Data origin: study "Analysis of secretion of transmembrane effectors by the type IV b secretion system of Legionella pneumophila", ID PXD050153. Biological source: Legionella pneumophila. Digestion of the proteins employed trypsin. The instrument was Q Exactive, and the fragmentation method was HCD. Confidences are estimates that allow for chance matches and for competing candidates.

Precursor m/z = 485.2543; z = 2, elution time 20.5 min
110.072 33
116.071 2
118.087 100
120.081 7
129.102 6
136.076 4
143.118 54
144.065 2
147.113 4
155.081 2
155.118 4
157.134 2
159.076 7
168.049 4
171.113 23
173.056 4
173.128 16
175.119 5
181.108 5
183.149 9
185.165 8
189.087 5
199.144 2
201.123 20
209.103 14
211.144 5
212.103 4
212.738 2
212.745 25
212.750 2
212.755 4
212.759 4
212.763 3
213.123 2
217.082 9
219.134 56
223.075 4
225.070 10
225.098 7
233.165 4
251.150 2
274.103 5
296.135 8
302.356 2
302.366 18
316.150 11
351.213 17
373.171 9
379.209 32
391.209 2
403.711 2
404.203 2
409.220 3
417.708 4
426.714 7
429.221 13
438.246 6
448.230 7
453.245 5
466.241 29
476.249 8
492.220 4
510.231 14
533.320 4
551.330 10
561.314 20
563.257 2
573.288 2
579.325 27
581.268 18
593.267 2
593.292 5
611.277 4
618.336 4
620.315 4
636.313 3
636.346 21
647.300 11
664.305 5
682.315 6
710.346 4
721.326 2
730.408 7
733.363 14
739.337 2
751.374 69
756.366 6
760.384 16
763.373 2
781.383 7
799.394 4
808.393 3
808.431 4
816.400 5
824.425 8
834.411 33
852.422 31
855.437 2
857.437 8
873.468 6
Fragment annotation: 118.087 y1, 751.374 b8, 219.134 y2, 143.118 a2, 110.072 H immonium, 834.411 b9-18, 379.209 b4, 852.422 b9, 466.241 b5, 579.325 b6, 171.113 b2, 636.346 b7, 201.123 y2-18, 561.314 b6-18, 351.213 a4, 733.363 b8-18, 209.103 internal AH, 316.150 y3-18, 551.330 a6, 217.082 internal DT, 373.171 y4-18, 824.425 a9, 476.249 p-18(2+), 296.135 internal AHS, 225.098 internal HS, 426.714 b9(2+), 448.230 b5-18, 781.383 y8-18, 438.246 a5, 274.103 internal GDT, 181.108 internal AH-28, 189.087 internal DT-28, 618.336 b7-18, 799.394 y8, 417.708 b9-18(2+), 173.056 internal GD, 710.346 y7-18, 409.220 internal LAHS, 573.288 y6-18
Rank 1: GLAHSLGDTV [99%]
Modified residues: none
Precursor error: +1.4 ppm
Intensity explained: 68%
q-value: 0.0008
Precursor neutral mass: 968.494 Da